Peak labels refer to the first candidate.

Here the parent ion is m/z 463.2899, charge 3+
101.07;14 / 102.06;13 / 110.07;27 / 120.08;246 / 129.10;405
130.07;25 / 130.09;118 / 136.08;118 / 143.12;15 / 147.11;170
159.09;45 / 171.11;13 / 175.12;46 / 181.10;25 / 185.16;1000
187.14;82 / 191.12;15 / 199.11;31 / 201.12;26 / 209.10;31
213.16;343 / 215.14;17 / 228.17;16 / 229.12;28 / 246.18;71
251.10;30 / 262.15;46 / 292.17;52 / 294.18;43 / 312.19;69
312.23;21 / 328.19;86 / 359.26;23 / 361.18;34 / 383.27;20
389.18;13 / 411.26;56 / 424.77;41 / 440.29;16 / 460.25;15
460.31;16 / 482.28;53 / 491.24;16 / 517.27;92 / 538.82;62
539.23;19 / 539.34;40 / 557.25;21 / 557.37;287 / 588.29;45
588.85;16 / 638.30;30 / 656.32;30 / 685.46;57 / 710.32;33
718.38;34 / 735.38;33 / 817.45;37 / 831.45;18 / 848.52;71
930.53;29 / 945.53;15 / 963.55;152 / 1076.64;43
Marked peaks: 185.16 is a2, 129.10 is y1-18, 213.16 is b2, 557.37 is y5, 147.11 is y1, 963.55 is y8, 130.09 is y1-17, 136.08 is imm. Y, 328.19 is int. VID, 187.14 is int. TI-28, 848.52 is y7, 246.18 is y2, 312.19 is int. PTI, 538.82 is y9^2, 685.46 is y6, 411.26 is int. PTIV, 482.28 is y8^2, 292.17 is int. YK, 294.18 is int. PTI-18, 1076.64 is y9, 424.77 is y7^2, 199.11 is int. PT, 229.12 is int. ID, 201.12 is int. ID-28, 181.10 is int. PT-18, 359.26 is y3, 312.23 is b3, 215.14 is int. TI, 440.29 is int. KPTI, 228.17 is y2-18, 460.31 is y4, 171.11 is int. PT-28
Candidate: VIVIDYKPTIVK
Chance of being right: 0.99
Mods: none
Chemical formula: C67H114N14O17
Share of listed intensity explained: 76%
Bond coverage: 10 of 11
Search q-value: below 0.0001
Order not shown by the fragments: V1-I2

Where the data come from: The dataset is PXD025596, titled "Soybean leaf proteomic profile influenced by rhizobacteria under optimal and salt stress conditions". The sample under study is from Glycine max. Enzymatic digestion was performed using trypsin. The instrument was Q Exactive HF.